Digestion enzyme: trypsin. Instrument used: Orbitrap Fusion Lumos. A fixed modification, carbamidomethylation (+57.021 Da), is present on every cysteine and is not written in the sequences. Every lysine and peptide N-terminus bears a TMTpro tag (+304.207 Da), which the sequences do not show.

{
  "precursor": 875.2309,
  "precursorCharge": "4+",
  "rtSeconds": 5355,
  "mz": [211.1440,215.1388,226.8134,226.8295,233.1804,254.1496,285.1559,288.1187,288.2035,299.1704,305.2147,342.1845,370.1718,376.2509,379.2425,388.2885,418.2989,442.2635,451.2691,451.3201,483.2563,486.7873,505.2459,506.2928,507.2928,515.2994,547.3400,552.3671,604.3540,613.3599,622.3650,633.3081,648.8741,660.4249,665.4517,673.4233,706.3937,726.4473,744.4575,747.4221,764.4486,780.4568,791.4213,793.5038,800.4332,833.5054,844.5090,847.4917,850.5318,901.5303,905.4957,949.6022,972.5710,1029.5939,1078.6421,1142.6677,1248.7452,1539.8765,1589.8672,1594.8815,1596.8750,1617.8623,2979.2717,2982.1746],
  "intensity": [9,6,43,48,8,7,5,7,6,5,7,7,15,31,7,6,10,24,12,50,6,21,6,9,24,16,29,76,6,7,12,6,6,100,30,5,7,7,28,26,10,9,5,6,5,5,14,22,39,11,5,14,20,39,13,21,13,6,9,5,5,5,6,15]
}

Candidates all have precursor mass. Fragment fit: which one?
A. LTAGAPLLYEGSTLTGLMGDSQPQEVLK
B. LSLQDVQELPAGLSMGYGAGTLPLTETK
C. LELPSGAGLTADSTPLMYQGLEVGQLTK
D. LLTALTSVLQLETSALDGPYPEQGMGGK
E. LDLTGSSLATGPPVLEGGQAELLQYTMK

C fits best.

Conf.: very strong
Assigned peaks: y1 +K = 451.32, y2 +T = 552.37, y3 +L = 665.45, y4 +Q = 793.50, y5 +G = 850.53, y6 +V = 949.60, y7 +E = 1078.64, y9 +GL = 1248.75, y11 +YQ = 1539.88, b1 +L = 418.30, b2 +E = 547.34, b3 +L = 660.42, b5 +PS = 844.51, b6 +G = 901.53, b7 +A = 972.57, b8 +G = 1029.59, b9 +L = 1142.67, b14 = 1617.86, y5-NH3 = 833.51, a14 = 1589.87, internal LP = 211.14, internal LT = 215.14, internal VGQ = 285.16, internal TAD = 288.12, internal QGL = 299.17, internal PLM = 342.18, internal PSGAG = 370.17, internal PSGAGL = 483.26, internal PLMY = 505.25, internal PLMYQ = 633.31, whole tag = 305.21